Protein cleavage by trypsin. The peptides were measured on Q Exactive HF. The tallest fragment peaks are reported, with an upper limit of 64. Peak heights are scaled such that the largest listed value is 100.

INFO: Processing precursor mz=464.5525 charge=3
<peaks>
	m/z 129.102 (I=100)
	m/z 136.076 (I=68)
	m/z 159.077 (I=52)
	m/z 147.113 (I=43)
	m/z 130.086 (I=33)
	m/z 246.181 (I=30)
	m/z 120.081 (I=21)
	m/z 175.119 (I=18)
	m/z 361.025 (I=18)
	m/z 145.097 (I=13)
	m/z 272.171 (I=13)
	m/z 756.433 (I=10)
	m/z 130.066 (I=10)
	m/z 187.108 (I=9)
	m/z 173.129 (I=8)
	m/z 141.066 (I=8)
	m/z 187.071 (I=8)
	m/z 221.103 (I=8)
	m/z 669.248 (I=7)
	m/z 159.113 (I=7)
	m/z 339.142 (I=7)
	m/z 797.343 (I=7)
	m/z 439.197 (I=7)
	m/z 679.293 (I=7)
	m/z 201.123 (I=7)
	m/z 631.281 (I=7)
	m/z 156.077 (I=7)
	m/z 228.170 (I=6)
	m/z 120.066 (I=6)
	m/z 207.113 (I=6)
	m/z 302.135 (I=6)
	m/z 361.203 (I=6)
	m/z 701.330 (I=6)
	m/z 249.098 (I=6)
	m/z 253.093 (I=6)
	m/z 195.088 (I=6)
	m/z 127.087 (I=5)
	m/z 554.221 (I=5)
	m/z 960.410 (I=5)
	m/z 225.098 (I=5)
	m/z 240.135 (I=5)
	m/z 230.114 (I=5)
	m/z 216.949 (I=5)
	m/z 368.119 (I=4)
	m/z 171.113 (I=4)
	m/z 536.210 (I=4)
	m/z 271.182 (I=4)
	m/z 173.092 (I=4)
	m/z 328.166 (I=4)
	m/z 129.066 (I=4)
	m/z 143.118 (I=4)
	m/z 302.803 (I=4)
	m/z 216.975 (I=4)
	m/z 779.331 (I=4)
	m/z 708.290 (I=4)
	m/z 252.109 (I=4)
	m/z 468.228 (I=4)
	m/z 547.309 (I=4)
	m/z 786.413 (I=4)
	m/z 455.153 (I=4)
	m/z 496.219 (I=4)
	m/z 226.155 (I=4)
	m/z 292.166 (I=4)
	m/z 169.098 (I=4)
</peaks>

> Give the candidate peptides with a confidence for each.
  DAYKDDHSVDVK - 99%

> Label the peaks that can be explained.
129.102 y1-H2O | 130.086 y1-NH3 | 136.076 imm Y | 147.113 y1 | 159.077 a2 | 187.071 b2 | 228.170 y2-H2O | 246.181 y2 | 302.135 SVD internal | 368.119 DDH internal | 455.153 DDHS internal | 496.219 KDDH internal | 547.309 y5 | 708.290 b6

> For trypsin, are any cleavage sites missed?
1, C-terminal to K4.

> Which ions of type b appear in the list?
b2 and b6.

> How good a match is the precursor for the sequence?
Calculation gives m/z 464.5528, hence an error of -0.6 ppm.

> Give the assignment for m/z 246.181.
That's y2 at m/z 246.181, in other words the last 2 residues (VK), charge 1+.